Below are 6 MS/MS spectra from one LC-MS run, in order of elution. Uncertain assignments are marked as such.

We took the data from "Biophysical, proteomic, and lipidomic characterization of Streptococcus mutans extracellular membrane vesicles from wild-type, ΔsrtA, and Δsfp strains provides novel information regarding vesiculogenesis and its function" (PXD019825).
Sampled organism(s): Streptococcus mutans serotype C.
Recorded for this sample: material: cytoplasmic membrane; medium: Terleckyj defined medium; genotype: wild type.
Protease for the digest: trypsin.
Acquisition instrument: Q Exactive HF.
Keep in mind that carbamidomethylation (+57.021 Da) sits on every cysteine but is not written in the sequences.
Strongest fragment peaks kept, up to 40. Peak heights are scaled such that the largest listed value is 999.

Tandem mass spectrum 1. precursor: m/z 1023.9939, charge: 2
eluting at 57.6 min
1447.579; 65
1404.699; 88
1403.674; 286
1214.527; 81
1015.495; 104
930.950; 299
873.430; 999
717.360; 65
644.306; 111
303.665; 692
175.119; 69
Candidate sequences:
#1 SVN[Deamidated]GREPSQEELQAAFQR (prob. 90%)
Peak labels: 175.12 -> y1, 644.31 -> b6, 873.43 -> y15++, 930.95 -> y16++, 1015.50 -> p-NH3++, 1214.53 -> b11, 1403.67 -> y12

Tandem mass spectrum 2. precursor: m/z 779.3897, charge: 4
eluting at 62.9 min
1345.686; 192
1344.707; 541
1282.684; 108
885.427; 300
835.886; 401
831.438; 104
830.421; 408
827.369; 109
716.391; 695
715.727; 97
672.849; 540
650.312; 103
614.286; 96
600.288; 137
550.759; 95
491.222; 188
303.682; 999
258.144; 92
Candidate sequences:
#1 SVEDQEHRFVASGIDVPTGMKNPTSGNLK picked at isotope +1 (prob. 60%)
#2 other (prob. 40%)
Peak labels: 258.14 -> internal-VAS, 491.22 -> b8++, 614.29 -> b10++, 672.85 -> y13++, 716.39 -> y7, 827.37 -> b15-NH3++, 830.42 -> y8, 835.89 -> b15++, 885.43 -> b16++, 1344.71 -> y13

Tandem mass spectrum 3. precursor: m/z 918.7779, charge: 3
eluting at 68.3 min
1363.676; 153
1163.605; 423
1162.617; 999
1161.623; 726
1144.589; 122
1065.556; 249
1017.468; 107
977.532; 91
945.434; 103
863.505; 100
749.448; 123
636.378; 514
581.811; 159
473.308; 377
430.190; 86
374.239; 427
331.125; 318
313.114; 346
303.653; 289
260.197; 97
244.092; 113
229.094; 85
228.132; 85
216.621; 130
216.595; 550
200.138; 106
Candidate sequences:
#1 SSSSVTSSQLQNNASNPSN[Deamidated]NLYVNLK (prob. 65%)
#2 SSSSVTSSQLQNNASNPSNN[Deamidated]LYVNLK (prob. 20%)
#3 other (prob. 15%)
Positional isomers that this scan does not fully resolve.
Peak labels for the leading candidate: 200.14 -> internal-NL-CO, 228.13 -> internal-NL, 229.09 -> internal-NN, 244.09 -> b3-H2O, 260.20 -> y2, 331.13 -> b4-H2O, 374.24 -> y3, 430.19 -> b5-H2O, 473.31 -> y4, 581.81 -> y10++, 636.38 -> y5, 749.45 -> y6, 863.51 -> y7, 1065.56 -> y9, 1144.59 -> y10-H2O, 1162.62 -> y10, 1363.68 -> y12

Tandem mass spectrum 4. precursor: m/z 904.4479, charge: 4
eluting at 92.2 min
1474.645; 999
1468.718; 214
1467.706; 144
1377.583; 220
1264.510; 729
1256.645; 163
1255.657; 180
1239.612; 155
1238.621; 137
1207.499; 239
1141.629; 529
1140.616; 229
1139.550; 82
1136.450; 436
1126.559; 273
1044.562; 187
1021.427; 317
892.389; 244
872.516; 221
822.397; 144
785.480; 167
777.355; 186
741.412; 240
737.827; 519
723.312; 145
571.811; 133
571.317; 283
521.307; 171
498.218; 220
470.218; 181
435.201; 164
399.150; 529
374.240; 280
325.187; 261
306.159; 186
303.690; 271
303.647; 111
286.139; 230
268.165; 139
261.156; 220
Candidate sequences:
#1 TVTSQNENGETISTNAIQTDAAINPGN[Deamidated]SGGALINIK (prob. 60%)
#2 other (prob. 40%)
Peak labels: 374.24 -> y3, 571.32 -> y12++, 785.48 -> y8, 872.52 -> y9, 1044.56 -> y11, 1141.63 -> y12, 1238.62 -> y13-NH3, 1255.66 -> y13

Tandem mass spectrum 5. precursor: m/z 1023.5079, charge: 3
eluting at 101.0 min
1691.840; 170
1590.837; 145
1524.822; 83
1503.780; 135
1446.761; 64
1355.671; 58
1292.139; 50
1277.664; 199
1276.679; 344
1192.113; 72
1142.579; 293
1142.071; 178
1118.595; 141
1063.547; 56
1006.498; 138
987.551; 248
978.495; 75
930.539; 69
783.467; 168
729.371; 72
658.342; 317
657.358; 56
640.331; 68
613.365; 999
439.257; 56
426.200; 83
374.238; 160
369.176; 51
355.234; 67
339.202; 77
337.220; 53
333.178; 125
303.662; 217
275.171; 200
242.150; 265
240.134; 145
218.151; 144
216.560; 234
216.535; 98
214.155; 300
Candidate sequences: not identified

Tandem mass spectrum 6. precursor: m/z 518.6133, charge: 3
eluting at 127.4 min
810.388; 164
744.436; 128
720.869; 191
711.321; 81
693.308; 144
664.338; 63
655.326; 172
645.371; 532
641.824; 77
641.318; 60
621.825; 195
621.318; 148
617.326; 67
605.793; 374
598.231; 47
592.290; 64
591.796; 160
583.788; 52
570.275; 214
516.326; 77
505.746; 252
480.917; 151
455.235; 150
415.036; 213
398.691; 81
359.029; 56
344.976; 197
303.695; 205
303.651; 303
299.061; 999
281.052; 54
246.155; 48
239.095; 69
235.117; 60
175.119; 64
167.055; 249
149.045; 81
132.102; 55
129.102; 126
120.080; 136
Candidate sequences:
#1 FRLVEVVEEAVII + a calcium ion in place of two protons (+37.947 Da) (site open) (prob. 90%)
Peak labels: 120.08 -> F immonium, 132.10 -> y1, 505.75 -> b8++, 516.33 -> b4, 570.28 -> b9++, 605.79 -> b10++, 645.37 -> b5, 655.33 -> b11++, 693.31 -> y6-H2O, 711.32 -> y6, 744.44 -> b6, 810.39 -> y7